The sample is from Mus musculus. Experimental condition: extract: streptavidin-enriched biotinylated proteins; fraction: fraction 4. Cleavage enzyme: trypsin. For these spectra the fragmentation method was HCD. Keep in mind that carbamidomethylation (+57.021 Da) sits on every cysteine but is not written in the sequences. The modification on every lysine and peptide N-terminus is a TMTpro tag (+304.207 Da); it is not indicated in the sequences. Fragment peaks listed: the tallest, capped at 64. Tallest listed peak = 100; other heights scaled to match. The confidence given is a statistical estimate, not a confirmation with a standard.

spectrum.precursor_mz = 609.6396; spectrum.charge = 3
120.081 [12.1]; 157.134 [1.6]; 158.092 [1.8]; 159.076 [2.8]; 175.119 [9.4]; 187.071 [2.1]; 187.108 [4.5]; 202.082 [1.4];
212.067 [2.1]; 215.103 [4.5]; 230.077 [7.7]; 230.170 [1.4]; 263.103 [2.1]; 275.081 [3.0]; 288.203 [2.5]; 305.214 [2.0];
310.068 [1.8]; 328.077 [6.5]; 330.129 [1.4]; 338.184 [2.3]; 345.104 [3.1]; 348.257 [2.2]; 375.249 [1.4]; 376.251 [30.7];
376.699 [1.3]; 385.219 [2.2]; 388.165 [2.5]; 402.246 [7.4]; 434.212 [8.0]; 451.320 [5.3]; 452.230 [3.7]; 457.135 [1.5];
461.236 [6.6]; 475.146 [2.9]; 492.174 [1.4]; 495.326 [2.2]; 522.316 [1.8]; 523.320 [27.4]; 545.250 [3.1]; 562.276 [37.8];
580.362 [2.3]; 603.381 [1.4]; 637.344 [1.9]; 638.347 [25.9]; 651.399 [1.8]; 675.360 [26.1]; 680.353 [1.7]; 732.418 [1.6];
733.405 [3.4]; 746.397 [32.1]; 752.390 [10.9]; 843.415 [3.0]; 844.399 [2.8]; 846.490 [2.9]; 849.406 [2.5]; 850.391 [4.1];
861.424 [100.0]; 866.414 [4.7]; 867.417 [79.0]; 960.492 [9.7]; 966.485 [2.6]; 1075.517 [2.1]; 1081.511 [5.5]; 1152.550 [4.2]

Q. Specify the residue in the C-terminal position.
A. The residue is arginine (R).

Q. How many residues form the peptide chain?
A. It contains 13 residues.

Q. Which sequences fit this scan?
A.
* AFDNDVDALCNLR (prob. 99%)

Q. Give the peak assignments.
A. y7 861.42; b5 867.42; y4 562.28; y6 746.40; b1 376.25; b2 523.32; y5 675.36; b3 638.35; imm F 120.08; b4 752.39; y8 960.49; y1 175.12; internal DN 230.08; y3 402.25; b7 1081.51; internal DV-CO 187.11; internal DV 215.10; b8 1152.55; b5-NH3 850.39; y4-NH3 545.25; internal DND 345.10; internal CN 275.08; y7-H2O 843.42; y7-NH3 844.40; internal DA-CO 159.08; b6 966.49; internal LCN 388.17; b5-H2O 849.41; y2 288.20; y5++ 338.18; y3-NH3 385.22; a2 495.33; a1 348.26; internal FD 263.10; internal DA 187.07; y9 1075.52; intact tag 305.21; y1-NH3 158.09; internal FDND 492.17; internal DVD 330.13; internal DN-CO 202.08

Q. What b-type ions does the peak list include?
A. b1, b2, b3, b4, b5, b6, b7 and b8.